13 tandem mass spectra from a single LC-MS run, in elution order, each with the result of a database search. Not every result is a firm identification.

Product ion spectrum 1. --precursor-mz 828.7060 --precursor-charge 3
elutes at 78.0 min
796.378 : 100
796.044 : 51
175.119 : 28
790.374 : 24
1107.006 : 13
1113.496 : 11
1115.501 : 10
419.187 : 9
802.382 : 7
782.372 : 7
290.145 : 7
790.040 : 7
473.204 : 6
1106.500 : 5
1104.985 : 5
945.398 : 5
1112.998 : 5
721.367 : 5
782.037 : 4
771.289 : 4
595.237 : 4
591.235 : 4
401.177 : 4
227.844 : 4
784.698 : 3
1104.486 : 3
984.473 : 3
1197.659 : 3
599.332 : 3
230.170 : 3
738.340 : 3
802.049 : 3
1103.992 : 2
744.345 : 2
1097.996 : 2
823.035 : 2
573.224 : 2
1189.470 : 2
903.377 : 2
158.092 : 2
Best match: [+304.2071]-SEEK[+304.2071]DEDS[+79.9663]ERGDEDR (confidence 90%)
Mods: a TMTpro tag on the N-terminus, a TMTpro tag on K4 and phosphorylation on S8; Elemental formula: C83[13C]14H157N24[15N]4O45P; Calculated monoisotopic mass: 2483.0946 Da; From protein: Cytoplasmic dynein 2 intermediate chain 1 (DYNC2I1, Q8WVS4); Location: 169-183; Measured neutral mass: 2483.096 Da
Fragment annotation: 796.378 (prec-H3PO4+++ isotope); 796.044 (prec-H3PO4+++); 175.119 (y1); 1107.006 (b14-H3PO4++ isotope); 419.187 (y3); 290.145 (y2); 473.204 (y8-H3PO4++); 1106.500 (b14-H3PO4++); 945.398 (y8-H3PO4); 721.367 (b7++); 595.237 (y10-H3PO4++); 591.235 (y5); 401.177 (y3-H2O); 984.473 (b12-H3PO4++); 1197.659 (b5); 599.332 (b5++); 823.035 (prec-NH3+++); 573.224 (y5-H2O); 1189.470 (y10-H3PO4); 158.092 (y1-NH3)

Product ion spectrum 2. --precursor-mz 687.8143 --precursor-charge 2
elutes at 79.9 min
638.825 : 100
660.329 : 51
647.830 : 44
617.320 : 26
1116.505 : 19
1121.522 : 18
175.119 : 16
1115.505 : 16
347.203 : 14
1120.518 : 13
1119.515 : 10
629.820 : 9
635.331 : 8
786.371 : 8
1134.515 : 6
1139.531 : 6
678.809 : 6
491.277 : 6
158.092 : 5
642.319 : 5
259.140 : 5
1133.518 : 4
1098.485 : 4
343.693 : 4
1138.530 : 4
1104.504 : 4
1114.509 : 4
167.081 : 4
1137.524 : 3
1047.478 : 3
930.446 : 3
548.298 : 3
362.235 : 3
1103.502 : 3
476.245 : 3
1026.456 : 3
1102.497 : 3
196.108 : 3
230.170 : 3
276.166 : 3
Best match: [+304.2071]-GEGS[+79.9663]PSEATR (confidence 95%); [+304.2071]-GEGSPS[+79.9663]EATR (confidence 5%)
Mods: a TMTpro tag on the N-terminus and phosphorylation on S4; Elemental formula: C46[13C]7H89N14[15N]2O24P; Calculated monoisotopic mass: 1373.6149 Da; From protein: Uncharacterized protein C6orf132 (C6orf132, Q5T0Z8); Location: 733-742; Measured neutral mass: 1373.614 Da
Fragment annotation (top candidate): 638.825 (prec-H3PO4++); 660.329 (y6); 617.320 (b4-H3PO4); 175.119 (y1); 347.203 (y3); 786.371 (y8-H3PO4); 678.809 (prec-H2O++); 491.277 (b2); 158.092 (y1-NH3); 642.319 (y6-H2O); 259.140 (y2-NH3); 930.446 (b7-H3PO4); 548.298 (b3); 362.235 (b1); 476.245 (y4); 276.166 (y2)

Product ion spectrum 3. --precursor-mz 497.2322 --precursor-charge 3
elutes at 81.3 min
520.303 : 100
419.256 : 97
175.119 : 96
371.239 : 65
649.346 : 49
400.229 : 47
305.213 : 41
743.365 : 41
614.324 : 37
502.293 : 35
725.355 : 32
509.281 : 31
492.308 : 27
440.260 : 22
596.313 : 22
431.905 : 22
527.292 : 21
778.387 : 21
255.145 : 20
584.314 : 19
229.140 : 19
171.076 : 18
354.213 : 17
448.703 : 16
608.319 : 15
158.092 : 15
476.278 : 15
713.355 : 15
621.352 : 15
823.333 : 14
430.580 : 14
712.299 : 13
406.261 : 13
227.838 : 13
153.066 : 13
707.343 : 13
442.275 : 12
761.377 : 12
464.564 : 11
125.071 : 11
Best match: [+304.2071]-NTEESSS[+79.9663]PVR (confidence 95%)
Mods: a TMTpro tag on the N-terminus and phosphorylation on S7; Elemental formula: C51[13C]7H98N15[15N]2O26P; Calculated monoisotopic mass: 1488.6782 Da; From protein: Zinc finger CCCH domain-containing protein 13 (ZC3H13, Q5T200); Location: 104-113; Measured neutral mass: 1488.675 Da
Fragment annotation: 520.303 (b2); 419.256 (b1); 175.119 (y1); 371.239 (y3); 649.346 (b3); 305.213 (whole tag); 743.365 (y7-H3PO4); 614.324 (y6-H3PO4); 502.293 (b2-H2O); 492.308 (a2); 440.260 (y4-H3PO4); 527.292 (y5-H3PO4); 778.387 (b4); 354.213 (y3-NH3); 158.092 (y1-NH3); 621.352 (a3); 823.333 (y7-H2O); 712.299 (y6)

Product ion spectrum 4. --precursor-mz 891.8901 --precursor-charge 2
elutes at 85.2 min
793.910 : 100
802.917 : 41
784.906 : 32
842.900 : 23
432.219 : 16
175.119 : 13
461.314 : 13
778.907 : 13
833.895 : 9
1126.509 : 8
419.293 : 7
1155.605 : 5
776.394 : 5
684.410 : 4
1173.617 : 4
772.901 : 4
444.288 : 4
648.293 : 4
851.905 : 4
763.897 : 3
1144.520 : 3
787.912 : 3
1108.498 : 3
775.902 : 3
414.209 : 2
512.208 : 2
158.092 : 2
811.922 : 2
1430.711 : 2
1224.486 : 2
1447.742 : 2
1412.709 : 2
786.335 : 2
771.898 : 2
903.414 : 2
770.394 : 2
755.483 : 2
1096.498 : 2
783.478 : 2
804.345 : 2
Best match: [+304.2071]-RPGS[+79.9663]VSS[+79.9663]TDQER (confidence 60%); [+304.2071]-RPGS[+79.9663]VS[+79.9663]STDQER (confidence 35%); [+304.2071]-RPGS[+79.9663]VSST[+79.9663]DQER (confidence 5%)
From protein: Probable E3 ubiquitin-protein ligase IRF2BPL (IRF2BPL, Q9H1B7); Location: 331-342; Measured neutral mass: 1781.766 Da
Fragment annotation (top candidate): 842.900 (prec-H3PO4++); 432.219 (y3); 175.119 (y1); 461.314 (b1); 684.410 (b4-H3PO4); 648.293 (y5); 414.209 (y3-H2O); 158.092 (y1-NH3); 1224.486 (y11-H3PO4); 903.414 (y8-H3PO4); 783.478 (b5-H3PO4); 804.345 (y7-H3PO4)

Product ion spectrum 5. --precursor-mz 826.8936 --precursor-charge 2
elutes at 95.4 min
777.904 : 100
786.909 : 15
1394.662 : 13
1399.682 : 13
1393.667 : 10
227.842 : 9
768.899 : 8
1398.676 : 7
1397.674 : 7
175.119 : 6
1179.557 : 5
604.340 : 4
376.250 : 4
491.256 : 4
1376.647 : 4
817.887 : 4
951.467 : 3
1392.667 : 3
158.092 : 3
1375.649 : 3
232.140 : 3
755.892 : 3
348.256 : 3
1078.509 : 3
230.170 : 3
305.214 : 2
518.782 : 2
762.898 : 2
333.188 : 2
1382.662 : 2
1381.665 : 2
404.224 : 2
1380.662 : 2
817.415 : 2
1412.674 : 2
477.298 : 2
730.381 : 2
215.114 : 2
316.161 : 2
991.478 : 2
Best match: [+304.2071]-ATSSSSGS[+79.9663]LSATGR (confidence 60%); [+304.2071]-ATSSSS[+79.9663]GSLSATGR (confidence 25%); [+304.2071]-ATSSS[+79.9663]SGSLSATGR (confidence 5%)
From protein: Lamin-B2 (LMNB2, Q03252); Location: 417-430; Measured neutral mass: 1651.773 Da
Fragment annotation (top candidate): 777.904 (prec-H3PO4++); 175.119 (y1); 1179.557 (y13-H3PO4); 604.340 (y6); 376.250 (b1); 491.256 (y5); 817.887 (prec-H2O++); 951.467 (b8-H3PO4); 158.092 (y1-NH3); 232.140 (y2); 348.256 (a1); 1078.509 (y12-H3PO4); 305.214 (whole tag); 333.188 (y3); 404.224 (y4); 817.415 (y9-H3PO4); 477.298 (b2); 730.381 (y8-H3PO4); 215.114 (y2-NH3); 316.161 (y3-NH3); 991.478 (y11-H3PO4)

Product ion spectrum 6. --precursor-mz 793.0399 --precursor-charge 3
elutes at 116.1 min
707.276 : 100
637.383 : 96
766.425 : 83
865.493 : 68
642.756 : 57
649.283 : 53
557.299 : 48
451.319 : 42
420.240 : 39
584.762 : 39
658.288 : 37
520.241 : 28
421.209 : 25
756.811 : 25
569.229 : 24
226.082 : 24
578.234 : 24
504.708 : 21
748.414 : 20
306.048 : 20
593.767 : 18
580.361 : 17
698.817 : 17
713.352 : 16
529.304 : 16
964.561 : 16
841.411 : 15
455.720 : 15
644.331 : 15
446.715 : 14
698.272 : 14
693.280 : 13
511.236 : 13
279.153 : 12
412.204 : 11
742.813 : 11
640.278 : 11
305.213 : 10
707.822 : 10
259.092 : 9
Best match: [+304.2071]-DHSS[+79.9663]QSEEEVVEGEK[+304.2071] (confidence 80%); [+304.2071]-DHSSQS[+79.9663]EEEVVEGEK[+304.2071] (confidence 10%)
From protein: BCL2/adenovirus E1B 19 kDa protein-interacting protein 3-like (BNIP3L, O60238); Location: 115-129; Measured neutral mass: 2376.098 Da
Fragment annotation (top candidate): 707.276 (b9++); 637.383 (y3); 766.425 (y4); 865.493 (y5); 642.756 (b8++); 557.299 (b2); 451.319 (y1); 420.240 (b1); 658.288 (b9-H3PO4++); 421.209 (b5-H3PO4++); 756.811 (b10++); 569.229 (b7-H2O++); 578.234 (b7++); 504.708 (b6-H2O++); 748.414 (y4-H2O); 593.767 (b8-H3PO4++); 580.361 (y2); 713.352 (b4-H3PO4); 529.304 (a2); 964.561 (y6); 841.411 (b5-H3PO4); 644.331 (b3); 698.272 (b9-H2O++); 279.153 (b2++); 305.213 (whole tag); 707.822 (b10-H3PO4++); 259.092 (internal-EE)

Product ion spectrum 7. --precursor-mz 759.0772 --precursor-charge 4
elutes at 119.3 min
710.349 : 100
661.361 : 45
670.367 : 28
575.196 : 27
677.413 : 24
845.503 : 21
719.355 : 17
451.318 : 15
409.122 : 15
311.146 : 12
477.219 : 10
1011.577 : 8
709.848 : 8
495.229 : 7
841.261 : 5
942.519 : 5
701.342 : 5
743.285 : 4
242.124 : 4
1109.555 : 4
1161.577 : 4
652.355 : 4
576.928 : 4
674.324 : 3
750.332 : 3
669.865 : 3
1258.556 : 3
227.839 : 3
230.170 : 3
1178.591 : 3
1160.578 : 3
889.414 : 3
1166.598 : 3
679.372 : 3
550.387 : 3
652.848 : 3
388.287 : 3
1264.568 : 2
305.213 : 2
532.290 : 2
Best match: [+304.2071]-EREAANEAGDS[+79.9663]S[+79.9663]QDEAEDDVK[+304.2071] (confidence 60%)
Measured neutral mass: 3032.280 Da
Fragment annotation: 451.318 (y1); 1109.555 (y7); 674.324 (b10++); 550.387 (y2); 305.213 (whole tag)

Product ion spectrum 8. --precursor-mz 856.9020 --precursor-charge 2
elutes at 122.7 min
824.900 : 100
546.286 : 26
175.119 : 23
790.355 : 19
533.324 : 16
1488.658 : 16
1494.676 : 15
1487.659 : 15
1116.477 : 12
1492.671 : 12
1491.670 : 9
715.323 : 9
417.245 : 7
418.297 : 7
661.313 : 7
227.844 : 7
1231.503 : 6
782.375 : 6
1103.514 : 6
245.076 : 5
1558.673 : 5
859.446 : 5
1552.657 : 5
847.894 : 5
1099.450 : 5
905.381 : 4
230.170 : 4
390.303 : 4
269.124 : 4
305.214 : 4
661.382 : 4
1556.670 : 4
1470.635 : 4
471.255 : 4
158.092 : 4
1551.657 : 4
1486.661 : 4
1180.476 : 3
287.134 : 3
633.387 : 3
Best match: [+304.2071]-LDQM[+15.9949]DEDELER (confidence 99%)
Mods: a TMTpro tag on the N-terminus and oxidation on M4; Elemental formula: C63[13C]7H114N16[15N]2O29S; Calculated monoisotopic mass: 1711.7895 Da; From protein: Thioredoxin domain-containing protein 9 (TXNDC9, O14530); Location: 36-46; Measured neutral mass: 1711.789 Da
Fragment annotation: 824.900 (prec-CH4SO++); 546.286 (y4); 175.119 (y1); 790.355 (y6); 533.324 (b2); 1116.477 (y9-CH4SO); 417.245 (y3); 418.297 (b1); 661.313 (y5); 1231.503 (y10-CH4SO); 1103.514 (b7-CH4SO); 859.446 (b5-CH4SO); 847.894 (prec-H2O++); 905.381 (y7); 390.303 (a1); 305.214 (whole tag); 661.382 (b3); 158.092 (y1-NH3); 1180.476 (y9); 287.134 (y2-NH3); 633.387 (a3)

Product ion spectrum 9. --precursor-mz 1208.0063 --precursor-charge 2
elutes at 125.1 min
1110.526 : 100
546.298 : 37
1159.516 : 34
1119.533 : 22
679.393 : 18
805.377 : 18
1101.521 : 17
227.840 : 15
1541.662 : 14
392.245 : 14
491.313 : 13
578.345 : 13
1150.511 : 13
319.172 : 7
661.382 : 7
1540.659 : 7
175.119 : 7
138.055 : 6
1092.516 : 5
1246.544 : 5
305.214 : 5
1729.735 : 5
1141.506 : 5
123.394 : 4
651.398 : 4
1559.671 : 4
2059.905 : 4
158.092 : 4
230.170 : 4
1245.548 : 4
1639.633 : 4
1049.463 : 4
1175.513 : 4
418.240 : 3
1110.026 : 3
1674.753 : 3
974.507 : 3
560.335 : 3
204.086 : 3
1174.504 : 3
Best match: [+304.2071]-SVSTPS[+79.9663]EAGS[+79.9663]QDSGDGAVGSR (confidence 90%); [+304.2071]-SVST[+79.9663]PSEAGS[+79.9663]QDSGDGAVGSR (confidence 10%)
Mods: a TMTpro tag on the N-terminus, phosphorylation on S6 and phosphorylation on S10; Elemental formula: C83[13C]7H150N26[15N]2O45P2; Calculated monoisotopic mass: 2413.9961 Da; From protein: Cytoplasmic dynein 1 intermediate chain 2 (DYNC1I2, Q13409); Location: 92-112; Measured neutral mass: 2413.998 Da
Fragment annotation (top candidate): 546.298 (y6); 679.393 (b4); 805.377 (y9); 392.245 (b1); 491.313 (b2); 578.345 (b3); 319.172 (y3); 661.382 (b4-H2O); 175.119 (y1); 1246.544 (y14-H3PO4 isotope); 305.214 (whole tag); 651.398 (a4); 158.092 (y1-NH3); 1245.548 (y14-H3PO4); 1175.513 (y13-H3PO4 isotope); 418.240 (y4); 974.507 (b7-H3PO4); 560.335 (b3-H2O); 1174.504 (y13-H3PO4)

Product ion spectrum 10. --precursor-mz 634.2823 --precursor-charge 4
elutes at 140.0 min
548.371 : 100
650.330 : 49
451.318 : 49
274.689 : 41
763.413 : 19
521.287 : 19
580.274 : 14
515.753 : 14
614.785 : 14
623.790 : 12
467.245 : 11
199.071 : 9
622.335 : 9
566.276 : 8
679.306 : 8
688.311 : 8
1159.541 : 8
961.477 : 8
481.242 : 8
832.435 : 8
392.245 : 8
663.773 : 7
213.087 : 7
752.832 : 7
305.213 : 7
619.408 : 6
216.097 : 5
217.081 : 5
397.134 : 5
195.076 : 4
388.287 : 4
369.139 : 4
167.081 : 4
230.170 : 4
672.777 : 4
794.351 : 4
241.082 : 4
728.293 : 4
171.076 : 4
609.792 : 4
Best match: [+304.2071]-SEEIS[+79.9663]ES[+79.9663]ESEETNAPK[+304.2071] (confidence 50%); [+304.2071]-SEEIS[+79.9663]ESES[+79.9663]EETNAPK[+304.2071] (confidence 40%); [+304.2071]-SEEIS[+79.9663]ESESEET[+79.9663]NAPK[+304.2071] (confidence 5%)
From protein: Atrophin-1 (ATN1, P54259); Location: 73-88; Measured neutral mass: 2533.100 Da
Fragment annotation (top candidate): 548.371 (y2); 650.330 (b3); 451.318 (y1); 274.689 (y2++); 763.413 (b4); 521.287 (b2); 199.071 (internal-ES-H2O); 622.335 (a3); 961.477 (b6-H3PO4); 832.435 (b5-H3PO4); 392.245 (b1); 305.213 (whole tag); 619.408 (y3); 216.097 (internal-TN); 217.081 (internal-ES); 609.792 (prec-H3PO4++++)

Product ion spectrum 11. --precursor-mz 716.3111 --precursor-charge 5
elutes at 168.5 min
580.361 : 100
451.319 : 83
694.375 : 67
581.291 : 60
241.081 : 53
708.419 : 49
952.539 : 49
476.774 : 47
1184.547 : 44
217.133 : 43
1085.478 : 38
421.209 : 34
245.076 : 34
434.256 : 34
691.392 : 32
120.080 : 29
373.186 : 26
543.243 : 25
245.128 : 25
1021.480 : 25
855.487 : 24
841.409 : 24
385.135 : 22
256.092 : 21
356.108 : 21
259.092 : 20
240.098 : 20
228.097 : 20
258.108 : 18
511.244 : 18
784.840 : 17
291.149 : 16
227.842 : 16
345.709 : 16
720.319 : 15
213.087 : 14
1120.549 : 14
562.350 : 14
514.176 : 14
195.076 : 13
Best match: [+304.2071]-EM[+15.9949]LM[+15.9949]EDVGS[+79.9663]EEEQEEEDEAPFQEK[+304.2071] (confidence 90%)
Mods: a TMTpro tag on the N-terminus, oxidation on M2, oxidation on M4, phosphorylation on S9 and a TMTpro tag on K24; Elemental formula: C133[13C]14H228N29[15N]4O63PS2; Calculated monoisotopic mass: 3576.5182 Da; From protein: Nuclear ubiquitous casein and cyclin-dependent kinase substrate 1 (NUCKS1, Q9H1E3); Location: 105-128; Measured neutral mass: 3576.519 Da
Fragment annotation: 580.361 (y2); 451.319 (y1); 694.375 (b3); 581.291 (b2); 241.081 (internal-EE-H2O); 708.419 (y3); 952.539 (y5); 476.774 (y5++); 1184.547 (b7); 217.133 (internal-PF-CO); 1085.478 (b6); 245.076 (internal-ED); 434.256 (b1); 691.392 (y3-NH3); 120.080 (Imm-F); 373.186 (internal-PFQ); 245.128 (internal-PF); 1021.480 (b6-CH4SO); 855.487 (y4); 841.409 (b4); 259.092 (internal-EE); 240.098 (internal-EQ-H2O); 258.108 (internal-EQ); 345.709 (y3-H2O++); 1120.549 (b7-CH4SO); 562.350 (y2-H2O)

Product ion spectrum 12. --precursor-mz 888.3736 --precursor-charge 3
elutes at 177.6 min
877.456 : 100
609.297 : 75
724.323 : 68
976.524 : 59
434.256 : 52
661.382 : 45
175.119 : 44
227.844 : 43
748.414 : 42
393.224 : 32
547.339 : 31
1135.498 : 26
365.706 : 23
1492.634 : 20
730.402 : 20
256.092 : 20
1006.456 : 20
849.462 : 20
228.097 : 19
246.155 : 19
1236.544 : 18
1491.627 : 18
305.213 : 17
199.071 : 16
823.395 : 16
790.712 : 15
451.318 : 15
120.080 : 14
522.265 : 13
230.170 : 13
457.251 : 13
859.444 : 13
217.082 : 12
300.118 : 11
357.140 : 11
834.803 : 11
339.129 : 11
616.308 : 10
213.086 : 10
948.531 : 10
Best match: [+304.2071]-ELNSEVGS[+79.9663]ETES[+79.9663]NVDSEFAR (confidence 98%)
Mods: a TMTpro tag on the N-terminus, phosphorylation on S8 and phosphorylation on S12; Elemental formula: C97[13C]7H166N26[15N]2O49P2; Calculated monoisotopic mass: 2662.1009 Da; From protein: Dystrobrevin alpha (DTNA, Q9Y4J8); Location: 634-653; Measured neutral mass: 2662.099 Da
Fragment annotation: 877.456 (b5); 609.297 (y5); 724.323 (y6); 976.524 (b6); 434.256 (b1); 661.382 (b3); 175.119 (y1); 748.414 (b4); 393.224 (y3); 547.339 (b2); 1135.498 (y10-H3PO4); 730.402 (b4-H2O); 1006.456 (y9-H3PO4); 849.462 (a5); 246.155 (y2); 1236.544 (y11-H3PO4); 305.213 (whole tag); 199.071 (internal-SE-H2O); 823.395 (y7); 120.080 (Imm-F); 522.265 (y4); 859.444 (b5-H2O); 217.082 (internal-SE); 948.531 (a6)

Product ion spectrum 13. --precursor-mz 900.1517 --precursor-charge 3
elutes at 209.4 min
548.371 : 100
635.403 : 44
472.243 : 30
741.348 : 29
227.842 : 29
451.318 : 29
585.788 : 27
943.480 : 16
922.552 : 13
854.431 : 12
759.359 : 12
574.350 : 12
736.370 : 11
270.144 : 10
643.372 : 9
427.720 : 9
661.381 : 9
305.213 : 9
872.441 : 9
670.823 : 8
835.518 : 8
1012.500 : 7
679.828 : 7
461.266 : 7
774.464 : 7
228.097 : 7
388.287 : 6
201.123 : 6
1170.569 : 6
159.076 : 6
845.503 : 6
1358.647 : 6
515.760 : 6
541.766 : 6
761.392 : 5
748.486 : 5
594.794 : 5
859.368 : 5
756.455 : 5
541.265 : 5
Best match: [+304.2071]-SS[+79.9663]LSLASSASTISSLSSLSPK[+304.2071] (confidence 65%); [+304.2071]-S[+79.9663]SLSLASSASTISSLSSLSPK[+304.2071] (confidence 30%)
From protein: Pleckstrin homology domain-containing family A member 4 (PLEKHA4, Q9H4M7); Location: 8-28; Measured neutral mass: 2697.433 Da
Fragment annotation (top candidate): 548.371 (y2); 635.403 (y3); 741.348 (b4-H2O); 451.318 (y1); 943.480 (b6); 922.552 (y6); 854.431 (b5-H2O); 759.359 (b4); 574.350 (b3-H3PO4); 661.381 (b4-H3PO4); 305.213 (whole tag); 872.441 (b5); 835.518 (y5); 1012.500 (b7-H2O); 461.266 (b2-H3PO4); 774.464 (b5-H3PO4); 201.123 (internal-LS); 1170.569 (b9-H2O); 159.076 (internal-AS); 845.503 (b6-H3PO4); 1358.647 (b11-H2O); 748.486 (y4)

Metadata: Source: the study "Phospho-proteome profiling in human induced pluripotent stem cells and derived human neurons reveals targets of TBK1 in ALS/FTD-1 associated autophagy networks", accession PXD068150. Biological source: Homo sapiens. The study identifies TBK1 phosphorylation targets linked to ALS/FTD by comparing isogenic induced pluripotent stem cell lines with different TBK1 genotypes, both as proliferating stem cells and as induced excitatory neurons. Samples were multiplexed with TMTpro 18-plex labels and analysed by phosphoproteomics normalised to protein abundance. Cell pellets lysed in guanidine HCl, reduced, alkylated, LysC/trypsin digested, TMTpro 18-plex labelled and pooled; TiO2 phosphopeptide enrichment with flow-through kept; high-pH reversed-phase fractionation; Orbitrap LC-MS/MS with HCD MS2. Sample conditions: method: TMTpro 18-plex, Orbitrap HCD MS2. Digestion protease: trypsin. The technique used to fragment the peptides was HCD.